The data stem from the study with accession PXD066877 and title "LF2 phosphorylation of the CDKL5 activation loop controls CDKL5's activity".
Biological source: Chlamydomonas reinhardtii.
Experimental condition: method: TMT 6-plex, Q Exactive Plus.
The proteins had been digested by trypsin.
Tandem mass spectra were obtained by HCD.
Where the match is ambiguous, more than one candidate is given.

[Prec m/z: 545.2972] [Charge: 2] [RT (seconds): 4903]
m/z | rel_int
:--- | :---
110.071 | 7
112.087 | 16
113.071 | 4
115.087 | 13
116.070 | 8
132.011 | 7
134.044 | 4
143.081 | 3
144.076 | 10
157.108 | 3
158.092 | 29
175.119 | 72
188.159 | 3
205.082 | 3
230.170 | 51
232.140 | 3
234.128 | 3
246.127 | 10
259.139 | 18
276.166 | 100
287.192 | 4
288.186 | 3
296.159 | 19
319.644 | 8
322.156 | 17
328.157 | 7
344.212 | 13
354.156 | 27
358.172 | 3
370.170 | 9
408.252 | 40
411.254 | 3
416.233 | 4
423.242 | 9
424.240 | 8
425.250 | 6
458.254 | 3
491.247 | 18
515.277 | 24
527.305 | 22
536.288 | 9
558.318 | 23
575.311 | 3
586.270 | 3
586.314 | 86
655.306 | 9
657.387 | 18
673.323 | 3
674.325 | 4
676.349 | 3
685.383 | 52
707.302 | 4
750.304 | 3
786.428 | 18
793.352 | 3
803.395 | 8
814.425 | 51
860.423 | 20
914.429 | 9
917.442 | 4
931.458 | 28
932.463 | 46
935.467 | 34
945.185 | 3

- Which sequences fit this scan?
  [TMT6plex]-GGGGGAVETR
Certainty: 99%
Competing matches: nothing close

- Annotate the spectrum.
  m/z 276.17: y2
m/z 586.31: b6
m/z 175.12: y1
m/z 685.38: b7
m/z 230.17: whole tag
m/z 814.43: b8
m/z 158.09: y1-17
m/z 515.28: b5
m/z 558.32: a6
m/z 259.14: y2-17
m/z 786.43: a8
m/z 657.39: a7
m/z 112.09: immonium R-17
m/z 344.21: b2
m/z 536.29: precursor-18^2
m/z 803.40: y9
m/z 287.19: b1
m/z 458.25: b4
m/z 157.11: y1-18
m/z 575.31: y5

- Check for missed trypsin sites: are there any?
  None.

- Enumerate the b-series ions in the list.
  b1, b2, b4, b5, b6, b7 and b8.

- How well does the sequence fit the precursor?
  The calculated value is m/z 545.2961, and the resulting error is +1.9 ppm.